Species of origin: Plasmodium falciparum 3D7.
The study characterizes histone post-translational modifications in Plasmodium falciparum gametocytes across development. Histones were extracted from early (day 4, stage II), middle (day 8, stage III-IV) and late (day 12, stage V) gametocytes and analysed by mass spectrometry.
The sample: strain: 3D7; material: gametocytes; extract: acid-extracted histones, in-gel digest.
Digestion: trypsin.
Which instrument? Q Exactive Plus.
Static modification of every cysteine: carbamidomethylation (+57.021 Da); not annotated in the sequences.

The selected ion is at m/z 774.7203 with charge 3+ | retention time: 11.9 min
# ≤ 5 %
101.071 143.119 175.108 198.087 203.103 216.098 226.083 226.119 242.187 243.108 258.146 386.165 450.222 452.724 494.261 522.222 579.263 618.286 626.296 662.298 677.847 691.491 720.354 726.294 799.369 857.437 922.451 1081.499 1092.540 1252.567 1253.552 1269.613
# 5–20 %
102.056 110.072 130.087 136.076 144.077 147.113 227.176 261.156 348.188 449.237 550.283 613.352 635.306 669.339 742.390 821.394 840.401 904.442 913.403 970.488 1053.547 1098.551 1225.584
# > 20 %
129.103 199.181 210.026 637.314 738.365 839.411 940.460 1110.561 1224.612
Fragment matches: 147.113: y1 | 261.156: y2 | 348.188: y3 | 449.237: y4 | 550.283: y5 | 637.314: y6 | 738.365: y7 | 839.411: y8 | 940.460: y9 | 1053.547: y10 | 1110.561: y11 | 1224.612: y12 | 227.176: b2 | 613.352: b5 | 742.390: b6 | 970.488: b8 | 1098.551: b9 | 1269.613: b11 | 635.306: b11++ | 129.103: y1-H2O | 130.087: y1-NH3 | 720.354: y7-H2O | 821.394: y8-H2O | 922.451: y9-H2O | 1092.540: y11-H2O | 1252.567: b11-NH3 | 626.296: b11-H2O++ | 199.181: a2 | 175.108: int(TT-CO) | 203.103: int(TT) | 242.187: int(LK) | 243.108: int(NQ) | 258.146: int(KE) | 101.071: immonium Q | 102.056: immonium E
Putative peptide: ILKEEENNQNGLTTTSTTSNK
Probability correct: 0.99
Modified residues: none
Molecular formula: C94H160N28O40
Intensity explained: 79%
Cleavages seen: 16 of 20
Protein match: 26S proteasome regulatory subunit RPN1, putative (PF3D7_0205900, O96153)
Protein positions: 162-182
Species: Plasmodium falciparum
Neutral mass: 2321.139 Da
Order taken from the database: K3-E5